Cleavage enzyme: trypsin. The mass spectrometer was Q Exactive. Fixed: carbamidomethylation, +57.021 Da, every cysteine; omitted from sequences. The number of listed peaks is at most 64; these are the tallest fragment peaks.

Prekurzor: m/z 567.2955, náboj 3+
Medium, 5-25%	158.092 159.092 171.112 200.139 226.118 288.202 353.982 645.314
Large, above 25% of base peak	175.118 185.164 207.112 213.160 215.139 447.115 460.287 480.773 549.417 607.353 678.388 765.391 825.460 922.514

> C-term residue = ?
The residue is arginine (R).

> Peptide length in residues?
15 residues.

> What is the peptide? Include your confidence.
VIAYDDTPFAFTALR
Est. probability: 99%

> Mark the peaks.
158.09: y1-NH3
175.12: y1
185.16: a2
213.16: b2
288.20: y2
460.29: y4
607.35: y5
678.39: y6
825.46: y7
922.51: y8

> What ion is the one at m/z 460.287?
What appears at m/z 460.287 is y4, namely the last 4 residues (TALR), charge 1+.

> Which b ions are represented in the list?
b2.

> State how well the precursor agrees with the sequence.
By calculation the m/z is 567.2945, which means an error of +1.7 ppm.

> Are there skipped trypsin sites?
No, none.